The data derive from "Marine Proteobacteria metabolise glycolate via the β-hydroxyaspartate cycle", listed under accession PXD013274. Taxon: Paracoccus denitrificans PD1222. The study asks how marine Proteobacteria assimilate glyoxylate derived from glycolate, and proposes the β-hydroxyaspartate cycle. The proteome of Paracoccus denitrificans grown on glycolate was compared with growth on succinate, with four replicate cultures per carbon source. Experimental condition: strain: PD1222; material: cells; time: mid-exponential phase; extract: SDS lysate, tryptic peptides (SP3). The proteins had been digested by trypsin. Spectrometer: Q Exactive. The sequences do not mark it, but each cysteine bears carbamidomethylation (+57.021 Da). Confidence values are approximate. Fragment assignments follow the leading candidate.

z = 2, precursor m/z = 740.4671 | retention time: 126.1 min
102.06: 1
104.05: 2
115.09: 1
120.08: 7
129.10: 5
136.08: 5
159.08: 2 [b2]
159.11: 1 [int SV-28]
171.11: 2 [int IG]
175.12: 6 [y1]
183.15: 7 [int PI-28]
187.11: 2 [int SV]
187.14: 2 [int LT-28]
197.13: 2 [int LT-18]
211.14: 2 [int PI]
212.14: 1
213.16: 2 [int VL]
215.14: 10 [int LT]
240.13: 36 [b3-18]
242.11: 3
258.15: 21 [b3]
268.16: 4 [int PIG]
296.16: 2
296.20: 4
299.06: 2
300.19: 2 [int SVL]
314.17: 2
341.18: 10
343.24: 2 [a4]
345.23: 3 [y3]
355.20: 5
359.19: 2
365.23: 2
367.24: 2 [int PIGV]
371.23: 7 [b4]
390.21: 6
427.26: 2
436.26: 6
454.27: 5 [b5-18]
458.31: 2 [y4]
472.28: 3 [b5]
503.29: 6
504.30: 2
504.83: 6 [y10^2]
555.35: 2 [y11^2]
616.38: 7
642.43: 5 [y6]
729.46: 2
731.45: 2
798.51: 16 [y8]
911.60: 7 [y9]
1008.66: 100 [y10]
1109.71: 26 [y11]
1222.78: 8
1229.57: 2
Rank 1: ASVLTPIGVALIGLR
Estimated confidence: very strong, 99%
Modifications: none
Elemental formula: C68H122N18O18
Share of listed intensity explained: 75%
Organism: Paracoccus denitrificans